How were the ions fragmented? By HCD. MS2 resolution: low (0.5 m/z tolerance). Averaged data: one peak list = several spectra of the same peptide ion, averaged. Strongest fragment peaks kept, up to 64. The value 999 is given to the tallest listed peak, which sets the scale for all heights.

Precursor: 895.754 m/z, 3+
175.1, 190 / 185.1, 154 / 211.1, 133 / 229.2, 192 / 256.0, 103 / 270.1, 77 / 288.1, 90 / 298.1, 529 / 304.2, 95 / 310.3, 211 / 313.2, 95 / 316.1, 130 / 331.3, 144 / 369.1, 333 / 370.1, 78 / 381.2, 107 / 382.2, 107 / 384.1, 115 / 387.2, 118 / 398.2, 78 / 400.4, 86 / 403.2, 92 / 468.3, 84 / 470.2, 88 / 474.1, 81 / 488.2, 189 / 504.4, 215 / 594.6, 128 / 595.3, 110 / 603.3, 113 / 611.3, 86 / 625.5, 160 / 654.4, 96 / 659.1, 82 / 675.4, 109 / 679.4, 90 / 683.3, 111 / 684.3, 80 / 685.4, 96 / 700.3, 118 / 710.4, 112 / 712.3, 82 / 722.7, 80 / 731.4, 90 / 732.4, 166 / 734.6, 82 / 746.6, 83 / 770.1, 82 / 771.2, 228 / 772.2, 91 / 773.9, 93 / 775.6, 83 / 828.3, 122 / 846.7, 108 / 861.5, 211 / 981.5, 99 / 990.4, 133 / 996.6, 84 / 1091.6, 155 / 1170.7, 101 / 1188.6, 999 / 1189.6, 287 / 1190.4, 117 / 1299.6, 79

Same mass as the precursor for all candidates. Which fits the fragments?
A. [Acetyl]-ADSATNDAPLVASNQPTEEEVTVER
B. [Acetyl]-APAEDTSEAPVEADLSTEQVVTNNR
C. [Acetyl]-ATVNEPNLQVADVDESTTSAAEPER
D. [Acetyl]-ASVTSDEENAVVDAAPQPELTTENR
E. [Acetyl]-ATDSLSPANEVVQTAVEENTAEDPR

A fits best.

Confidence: 0.99
Peak identities: 175.1 -> y1+, 304.2 -> y2+, 403.2 -> y3+, 504.4 -> y4+, 603.3 -> y5+, 732.4 -> y6+, 861.5 -> y7+, 990.4 -> y8+, 1091.6 -> y9+, 1188.6 -> y10+, 659.1 -> y11++, 229.2 -> b2+, 316.1 -> b3+, 387.2 -> b4+, 488.2 -> b5+, 685.4 -> b14++, 1299.6 -> y11-NH3+, 211.1 -> b2-H2O+, 298.1 -> b3-H2O+, 369.1 -> b4-H2O+, 470.2 -> b5-H2O+, 700.3 -> b7-NH3+, 981.5 -> b10-NH3+, 288.1 -> a3+, 370.1 -> b4-H2O+ iso1, 1189.6 -> y10+ iso1